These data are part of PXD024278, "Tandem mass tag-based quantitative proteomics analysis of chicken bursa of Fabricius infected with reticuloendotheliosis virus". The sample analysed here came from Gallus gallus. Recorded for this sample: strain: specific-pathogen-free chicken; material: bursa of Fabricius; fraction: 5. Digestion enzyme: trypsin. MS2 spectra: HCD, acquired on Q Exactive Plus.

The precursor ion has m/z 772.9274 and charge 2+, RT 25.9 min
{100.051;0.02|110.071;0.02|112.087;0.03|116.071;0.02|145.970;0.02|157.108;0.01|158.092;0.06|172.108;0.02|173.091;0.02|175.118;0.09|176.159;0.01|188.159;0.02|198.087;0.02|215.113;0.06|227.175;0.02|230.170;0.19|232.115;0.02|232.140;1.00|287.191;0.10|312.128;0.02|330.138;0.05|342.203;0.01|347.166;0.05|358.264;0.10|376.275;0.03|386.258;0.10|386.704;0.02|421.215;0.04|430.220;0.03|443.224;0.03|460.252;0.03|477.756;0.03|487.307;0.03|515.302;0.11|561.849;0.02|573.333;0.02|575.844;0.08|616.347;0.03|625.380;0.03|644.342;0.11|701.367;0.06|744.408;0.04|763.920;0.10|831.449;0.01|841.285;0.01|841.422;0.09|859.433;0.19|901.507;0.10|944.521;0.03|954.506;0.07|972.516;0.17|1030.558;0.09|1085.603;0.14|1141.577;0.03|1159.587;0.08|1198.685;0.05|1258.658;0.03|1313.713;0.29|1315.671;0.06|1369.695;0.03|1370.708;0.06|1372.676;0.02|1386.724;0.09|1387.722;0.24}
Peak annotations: y2+ = 232.14 | b11+ = 1313.71 | tag ion = 230.17 | b7+ = 859.43 | b8+ = 972.52 | b9+ = 1085.60 | b4+ = 644.34 | b3+ = 515.30 | b2+ = 386.26 | y9+ = 901.51 | a2+ = 358.26 | precursor-H2O++ = 763.92 | b1+ = 287.19 | b7-H2O+ = 841.42 | y10+ = 1030.56 | y1+ = 175.12 | y11+ = 1159.59 | b8-H2O+ = 954.51 | b5+ = 701.37 | y2-NH3+ = 215.11 | y1-NH3+ = 158.09 | y3-NH3+ = 330.14 | b10+ = 1198.69 | y3+ = 347.17 | a4+ = 616.35 | imm R-NH3 = 112.09 | y4+ = 460.25 | a8+ = 944.52 | a3+ = 487.31 | y12+ = 1258.66 | y11-H2O+ = 1141.58 | y4-NH3+ = 443.22 | y5+ = 573.33 | internal-LL = 227.18 | internal-LLD = 342.20 | y1-H2O+ = 157.11
Peptide matches:
1. (tmt)-GVEEGASLLLDGR - 99%
Mods: a TMT 6/10/11-plex tag on the N-terminus
Chemical formula: C63[13C]4H114N17[15N]O23
Calculated monoisotopic mass: 1543.8409 Da
Explained intensity: 78%
Backbone bonds with an ion: 11 of 12
From protein: Methylmalonate-semialdehyde/malonate-semialdehyde dehydrogenase [acylating], mitochondrial (ALDH6A1, A0A8V0XYN4)
Position in protein: 377-389
Protein's organism: Gallus gallus
Observed mass: 1543.840 Da